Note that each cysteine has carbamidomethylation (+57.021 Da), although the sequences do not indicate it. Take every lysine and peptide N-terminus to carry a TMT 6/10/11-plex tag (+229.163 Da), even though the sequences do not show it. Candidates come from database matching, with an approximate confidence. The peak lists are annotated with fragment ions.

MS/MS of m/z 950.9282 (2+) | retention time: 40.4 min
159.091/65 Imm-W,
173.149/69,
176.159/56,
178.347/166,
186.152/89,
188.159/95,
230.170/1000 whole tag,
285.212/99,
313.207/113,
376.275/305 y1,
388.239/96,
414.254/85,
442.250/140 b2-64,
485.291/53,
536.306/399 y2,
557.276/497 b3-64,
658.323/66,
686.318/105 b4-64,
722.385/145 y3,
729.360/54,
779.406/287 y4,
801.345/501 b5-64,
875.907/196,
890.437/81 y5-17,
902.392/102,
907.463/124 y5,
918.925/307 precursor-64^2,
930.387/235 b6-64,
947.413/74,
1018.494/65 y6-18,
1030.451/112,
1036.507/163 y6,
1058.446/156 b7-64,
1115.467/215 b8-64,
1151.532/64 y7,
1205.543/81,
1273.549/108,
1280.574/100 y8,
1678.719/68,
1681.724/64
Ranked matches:
1. M[+15.9949]EDEDEQGWCK - 99%
PTMs: oxidation on M1
Theoretical neutral mass: 1899.8385 Da
Precursor mass error: +1.8 ppm
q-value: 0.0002
From protein: Protein kinase C and casein kinase substrate in neurons protein 2 (PACSIN2, Q9UNF0)
Residues: 456-466
Species: Homo sapiens
Residues whose order the peaks leave open: M1-D3

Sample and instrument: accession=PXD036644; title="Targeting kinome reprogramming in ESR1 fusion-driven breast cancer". The study covers Homo sapiens and Mus musculus. The sample: material: patient-derived xenograft tumor; clinical group: ER-positive breast cancer; fraction: 05. The peptides result from digestion with trypsin. Measured on LTQ Orbitrap (HCD).